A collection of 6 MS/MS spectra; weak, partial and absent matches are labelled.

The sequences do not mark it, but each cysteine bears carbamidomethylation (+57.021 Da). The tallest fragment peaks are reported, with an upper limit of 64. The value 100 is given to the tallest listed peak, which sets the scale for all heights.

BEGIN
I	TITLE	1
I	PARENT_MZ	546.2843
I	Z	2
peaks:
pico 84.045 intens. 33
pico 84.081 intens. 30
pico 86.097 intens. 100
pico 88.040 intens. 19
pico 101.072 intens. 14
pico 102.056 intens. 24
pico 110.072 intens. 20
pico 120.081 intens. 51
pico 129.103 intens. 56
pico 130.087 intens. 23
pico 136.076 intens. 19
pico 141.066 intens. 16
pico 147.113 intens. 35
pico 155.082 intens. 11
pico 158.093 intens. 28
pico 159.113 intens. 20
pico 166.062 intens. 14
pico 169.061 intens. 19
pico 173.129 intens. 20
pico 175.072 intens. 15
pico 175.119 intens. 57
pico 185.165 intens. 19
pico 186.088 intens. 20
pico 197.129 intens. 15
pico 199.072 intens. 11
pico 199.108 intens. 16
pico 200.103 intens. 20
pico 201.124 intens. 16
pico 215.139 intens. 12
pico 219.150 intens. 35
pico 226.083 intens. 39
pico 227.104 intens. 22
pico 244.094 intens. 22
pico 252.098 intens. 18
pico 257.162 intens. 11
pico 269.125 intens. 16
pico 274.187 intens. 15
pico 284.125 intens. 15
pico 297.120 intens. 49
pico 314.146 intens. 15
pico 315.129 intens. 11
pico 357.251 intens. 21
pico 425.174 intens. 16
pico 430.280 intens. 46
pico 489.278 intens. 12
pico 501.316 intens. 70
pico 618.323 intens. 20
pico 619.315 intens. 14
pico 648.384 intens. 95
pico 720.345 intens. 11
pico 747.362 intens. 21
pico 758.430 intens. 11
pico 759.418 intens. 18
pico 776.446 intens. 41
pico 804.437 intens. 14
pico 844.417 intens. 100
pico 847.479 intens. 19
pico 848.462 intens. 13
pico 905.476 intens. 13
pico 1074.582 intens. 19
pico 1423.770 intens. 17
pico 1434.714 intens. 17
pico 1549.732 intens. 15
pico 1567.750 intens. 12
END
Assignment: ENAQFAGVVR via the M+1 peak
Estimated confidence: 0.99
Molecular formula: C47H75N15O15 | Intensity explained: 41% | Neutral mass: 1090.554 Da (M+1 peak)
Peak annotations: y1+ +R at 175.119, y2+ +V at 274.187, y4+ +GV at 430.280, y5+ +A at 501.316, y6+ +F at 648.384, y7+ +Q at 776.446, y8+ +A at 847.479, b2+ +EN at 244.094, b3+ +A at 315.129, y1-NH3+ at 158.093, y2-NH3+ at 257.162, y7-NH3+ at 759.418, b2-H2O+ at 226.083, b3-H2O+ at 297.120, b4-H2O+ at 425.174, a1+ at 102.056, internal NAQ at 314.146, E-H2O immonium at 84.045, Q immonium at 101.072, F immonium at 120.081

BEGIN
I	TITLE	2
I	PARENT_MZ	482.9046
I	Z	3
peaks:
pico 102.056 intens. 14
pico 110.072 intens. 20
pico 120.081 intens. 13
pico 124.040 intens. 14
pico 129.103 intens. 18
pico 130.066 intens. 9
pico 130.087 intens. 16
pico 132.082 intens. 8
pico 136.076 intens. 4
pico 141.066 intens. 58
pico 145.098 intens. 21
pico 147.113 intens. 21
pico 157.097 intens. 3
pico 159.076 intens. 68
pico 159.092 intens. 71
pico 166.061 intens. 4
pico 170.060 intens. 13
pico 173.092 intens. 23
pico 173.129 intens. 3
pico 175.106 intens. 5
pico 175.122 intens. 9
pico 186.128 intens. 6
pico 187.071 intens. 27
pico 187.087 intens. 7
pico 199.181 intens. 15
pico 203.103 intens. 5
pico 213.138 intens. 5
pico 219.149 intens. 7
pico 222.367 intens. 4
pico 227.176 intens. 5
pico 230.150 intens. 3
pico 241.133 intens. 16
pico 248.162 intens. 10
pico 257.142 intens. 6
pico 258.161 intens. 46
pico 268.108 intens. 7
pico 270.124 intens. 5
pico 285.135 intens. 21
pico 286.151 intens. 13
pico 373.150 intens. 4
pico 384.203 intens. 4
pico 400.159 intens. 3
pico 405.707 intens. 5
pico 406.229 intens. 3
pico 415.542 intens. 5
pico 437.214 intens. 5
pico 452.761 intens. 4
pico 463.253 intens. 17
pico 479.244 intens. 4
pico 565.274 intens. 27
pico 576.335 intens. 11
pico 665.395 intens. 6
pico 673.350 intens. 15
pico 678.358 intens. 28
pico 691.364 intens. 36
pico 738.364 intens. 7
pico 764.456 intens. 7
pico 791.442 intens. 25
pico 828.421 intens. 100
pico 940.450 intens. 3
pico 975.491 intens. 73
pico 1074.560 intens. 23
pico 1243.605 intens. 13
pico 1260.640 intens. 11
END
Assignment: GEWVFHS[+27.9949]IGGTTK
Estimated confidence: 0.90
Molecular formula: C66H95N17O20 | Intensity explained: 60% | Neutral mass: 1445.692 Da
Peak annotations: y1+ +K at 147.113, y2+ +T at 248.162, y3++ +T at 175.106, y4+ +G at 406.229, y5+ +G at 463.253, y6+ +I at 576.335, y7+ +S[+27.9949] at 691.364, y8+ +H at 828.421, y9+ +F at 975.491, y10+ +V at 1074.560, y11+ +W at 1260.640, b2+ +GE at 187.071, b3+ +W at 373.150, y1-H2O+ at 129.103, y1-NH3+ at 130.087, y2-H2O+ at 230.150, y7-H2O+ at 673.350, y8-H2O++ at 405.707, y9-H2O++ at 479.244, y11-NH3+ at 1243.605, a2+ at 159.076, internal TT at 203.103, internal FH-CO at 257.142, internal FH at 285.135, internal VFH at 384.203, internal FHS[+27.9949] at 400.159, E immonium at 102.056, H immonium at 110.072, F immonium at 120.081, W immonium at 159.092

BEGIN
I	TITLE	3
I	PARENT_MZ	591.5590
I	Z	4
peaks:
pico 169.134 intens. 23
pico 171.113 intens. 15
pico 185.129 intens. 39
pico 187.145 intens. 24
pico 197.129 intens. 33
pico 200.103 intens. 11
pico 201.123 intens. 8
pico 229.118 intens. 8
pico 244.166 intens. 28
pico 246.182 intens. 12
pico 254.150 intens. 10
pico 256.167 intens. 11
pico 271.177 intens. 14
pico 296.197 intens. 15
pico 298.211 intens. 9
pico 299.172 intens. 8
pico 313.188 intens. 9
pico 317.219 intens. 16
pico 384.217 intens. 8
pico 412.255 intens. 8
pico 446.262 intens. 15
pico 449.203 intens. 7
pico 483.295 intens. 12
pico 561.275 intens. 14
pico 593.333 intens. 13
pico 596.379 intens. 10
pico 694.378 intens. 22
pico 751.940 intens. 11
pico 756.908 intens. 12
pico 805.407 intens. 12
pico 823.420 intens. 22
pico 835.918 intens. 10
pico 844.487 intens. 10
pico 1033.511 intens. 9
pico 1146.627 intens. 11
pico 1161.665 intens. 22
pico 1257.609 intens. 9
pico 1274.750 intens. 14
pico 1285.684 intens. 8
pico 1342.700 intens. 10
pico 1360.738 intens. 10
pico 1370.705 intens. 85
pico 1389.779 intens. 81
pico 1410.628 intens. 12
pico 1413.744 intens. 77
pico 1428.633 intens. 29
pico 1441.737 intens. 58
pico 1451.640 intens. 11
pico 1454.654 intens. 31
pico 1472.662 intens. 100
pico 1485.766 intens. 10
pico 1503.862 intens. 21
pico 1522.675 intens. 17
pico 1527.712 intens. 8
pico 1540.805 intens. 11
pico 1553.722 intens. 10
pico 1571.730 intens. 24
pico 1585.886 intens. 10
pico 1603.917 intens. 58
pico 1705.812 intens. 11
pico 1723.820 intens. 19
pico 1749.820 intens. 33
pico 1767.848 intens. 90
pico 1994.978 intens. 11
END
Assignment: LAIAAGVPVVPGTEGAVETFEAVK + a calcium ion in place of two protons (+37.947 Da) (site open)
Estimated confidence: 0.90
Neutral mass: 2362.207 Da
Peak annotations: y2+ +VK at 246.182, y3+ +A at 317.219, y4+ +E at 446.262, y5+ +F at 593.333, y6+ +T at 694.378, y7+ +E at 823.420, y14+ at 1472.662, y15+ +V at 1571.730, y17+ +PV at 1767.848, y20+ +AGV at 1994.978, y21++ +A at 1033.511, b2+ +LA at 185.129, b3+ +I at 298.211, b7+ at 596.379, b15+ at 1370.705, b16+ +A at 1441.737, b17+ +V at 1540.805, y7-H2O+ at 805.407, y14-H2O+ at 1454.654, y15-H2O+ at 1553.722, a15+ at 1342.700, a16+ at 1413.744, internal VP-CO at 169.134, internal AV at 171.113, internal VP at 197.129, internal AAG at 200.103, internal VE-CO at 201.123, internal VE at 229.118, internal GVP at 254.150, internal AIA at 256.167, internal VPV at 296.197, internal AAGV at 299.172, internal IAAG at 313.188, internal TFEA at 449.203

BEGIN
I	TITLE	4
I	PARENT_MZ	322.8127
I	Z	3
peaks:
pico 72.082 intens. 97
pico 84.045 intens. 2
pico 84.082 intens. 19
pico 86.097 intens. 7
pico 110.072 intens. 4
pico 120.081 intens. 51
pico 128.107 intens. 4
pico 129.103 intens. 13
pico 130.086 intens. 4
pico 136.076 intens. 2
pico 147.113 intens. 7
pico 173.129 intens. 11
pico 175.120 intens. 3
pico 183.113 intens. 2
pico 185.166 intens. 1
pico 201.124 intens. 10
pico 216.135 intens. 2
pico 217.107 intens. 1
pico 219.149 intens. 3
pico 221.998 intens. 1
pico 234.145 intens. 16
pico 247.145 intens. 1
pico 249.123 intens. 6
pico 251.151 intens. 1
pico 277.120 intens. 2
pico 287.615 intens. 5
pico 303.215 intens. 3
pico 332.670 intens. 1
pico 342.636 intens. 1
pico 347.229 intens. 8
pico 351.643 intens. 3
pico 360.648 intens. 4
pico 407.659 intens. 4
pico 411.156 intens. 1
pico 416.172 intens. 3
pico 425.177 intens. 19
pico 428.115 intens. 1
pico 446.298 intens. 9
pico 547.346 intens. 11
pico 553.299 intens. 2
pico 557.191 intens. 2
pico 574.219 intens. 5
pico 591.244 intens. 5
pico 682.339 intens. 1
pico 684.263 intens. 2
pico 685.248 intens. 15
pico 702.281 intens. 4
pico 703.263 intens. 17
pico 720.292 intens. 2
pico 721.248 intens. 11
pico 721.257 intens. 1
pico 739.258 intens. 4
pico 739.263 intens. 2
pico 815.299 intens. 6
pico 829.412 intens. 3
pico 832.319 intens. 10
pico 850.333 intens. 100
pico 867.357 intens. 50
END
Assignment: VFEDYKK, carrying a calcium ion in place of two protons (+37.947 Da) at an undetermined site
Estimated confidence: 0.90
Neutral mass: 965.416 Da
Peak annotations: y1+ +K at 147.113, y4+ +D[+37.9469]YK at 591.244, y5+ +E at 720.292, y5++ at 360.648, y6+ +F at 867.357, b2+ +VF at 247.145, y1-H2O+ at 129.103, y1-NH3+ at 130.086, y4-NH3+ at 574.219, y4-NH3++ at 287.615, y5-H2O+ at 702.281, y5-NH3+ at 703.263, y5-H2O++ at 351.643, y6-NH3+ at 850.333, y6-H2O++ at 425.177, a2+ at 219.149, internal FE-CO at 249.123, internal FE at 277.120, V immonium at 72.082, E-H2O immonium at 84.045, K-NH3 immonium at 84.082, F immonium at 120.081, Y immonium at 136.076

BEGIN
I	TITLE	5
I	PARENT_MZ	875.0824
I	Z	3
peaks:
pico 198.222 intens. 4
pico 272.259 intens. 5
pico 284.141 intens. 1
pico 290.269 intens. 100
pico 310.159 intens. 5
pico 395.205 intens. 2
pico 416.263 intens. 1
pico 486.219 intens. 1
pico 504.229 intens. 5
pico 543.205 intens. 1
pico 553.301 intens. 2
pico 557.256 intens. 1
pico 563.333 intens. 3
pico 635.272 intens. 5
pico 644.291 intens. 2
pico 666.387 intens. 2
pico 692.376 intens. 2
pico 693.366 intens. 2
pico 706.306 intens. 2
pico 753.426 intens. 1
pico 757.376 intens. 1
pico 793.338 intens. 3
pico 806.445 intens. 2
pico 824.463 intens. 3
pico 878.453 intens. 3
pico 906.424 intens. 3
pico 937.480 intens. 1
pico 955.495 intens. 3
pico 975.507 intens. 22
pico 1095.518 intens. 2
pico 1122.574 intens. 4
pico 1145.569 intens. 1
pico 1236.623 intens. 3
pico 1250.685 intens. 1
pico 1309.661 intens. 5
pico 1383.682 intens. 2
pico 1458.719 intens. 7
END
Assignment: AVTTTDFMTAEAFNFPWEFLQR via the M+1 peak
Estimated confidence: 0.90
Molecular formula: C122H172N28O35S | Intensity explained: 19% | Neutral mass: 2622.225 Da (M+1 peak)
Peak annotations: y3+ +LQR at 416.263, y4+ +F at 563.333, y5+ +E at 692.376, y6+ +W at 878.453, y7+ +P at 975.507, y8+ +F at 1122.574, y9+ +N at 1236.623, y10+ +F at 1383.682

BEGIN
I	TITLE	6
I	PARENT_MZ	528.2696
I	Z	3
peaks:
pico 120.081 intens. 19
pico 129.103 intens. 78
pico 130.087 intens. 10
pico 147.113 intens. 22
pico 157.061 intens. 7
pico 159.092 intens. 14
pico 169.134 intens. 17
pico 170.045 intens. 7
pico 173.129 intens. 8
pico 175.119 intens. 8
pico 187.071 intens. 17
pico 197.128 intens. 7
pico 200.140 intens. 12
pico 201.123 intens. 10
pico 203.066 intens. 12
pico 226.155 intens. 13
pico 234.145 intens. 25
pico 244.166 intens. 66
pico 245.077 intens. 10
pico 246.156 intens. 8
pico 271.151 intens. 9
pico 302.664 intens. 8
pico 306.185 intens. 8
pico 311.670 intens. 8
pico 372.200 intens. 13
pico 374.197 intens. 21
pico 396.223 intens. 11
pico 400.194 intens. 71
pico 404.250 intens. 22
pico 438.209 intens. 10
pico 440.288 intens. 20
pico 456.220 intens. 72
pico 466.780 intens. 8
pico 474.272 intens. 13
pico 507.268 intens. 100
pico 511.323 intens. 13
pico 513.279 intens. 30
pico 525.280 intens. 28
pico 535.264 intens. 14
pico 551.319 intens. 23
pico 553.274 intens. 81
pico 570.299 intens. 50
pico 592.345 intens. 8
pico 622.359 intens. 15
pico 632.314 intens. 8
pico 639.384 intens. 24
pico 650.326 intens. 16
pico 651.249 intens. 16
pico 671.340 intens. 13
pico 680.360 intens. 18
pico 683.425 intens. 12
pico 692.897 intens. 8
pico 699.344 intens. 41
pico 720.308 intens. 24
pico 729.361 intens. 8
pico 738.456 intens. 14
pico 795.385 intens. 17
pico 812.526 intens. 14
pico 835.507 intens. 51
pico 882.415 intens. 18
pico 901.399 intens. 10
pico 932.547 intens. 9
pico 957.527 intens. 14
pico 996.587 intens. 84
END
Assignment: RES[+79.9663]TPPPVQAPVPK
Estimated confidence: 0.50
Lower-ranked matches: REST[+79.9663]PPPVQAPVPK, probability 0.50
Neutral mass: 1581.787 Da
Peak annotations (best match): y1+ +K at 147.113, y2+ +P at 244.166, y4+ +PV at 440.288, y5+ +A at 511.323, y6+ +Q at 639.384, y7+ +V at 738.456, y8+ +P at 835.507, y9+ +P at 932.547, y9++ at 466.780, b5+ at 651.249, y1-H2O+ at 129.103, y1-NH3+ at 130.087, y2-H2O+ at 226.155, y6-NH3+ at 622.359, b4-H3PO4+ at 456.220, b5-H3PO4+ at 553.274, b6-H3PO4+ at 650.326, b7-H3PO4++ at 374.197, internal PVQA at 396.223, internal PVQAPV at 592.345

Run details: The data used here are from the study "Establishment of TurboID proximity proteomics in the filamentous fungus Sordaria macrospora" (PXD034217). The sample originates from Sordaria macrospora. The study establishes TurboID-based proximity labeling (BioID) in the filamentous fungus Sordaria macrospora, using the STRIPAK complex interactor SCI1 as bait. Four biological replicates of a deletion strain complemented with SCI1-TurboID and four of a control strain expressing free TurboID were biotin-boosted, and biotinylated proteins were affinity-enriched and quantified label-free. Digested with trypsin. What were the spectra measured on? Q Exactive HF. Note that fragments of known charge are reported as if singly charged.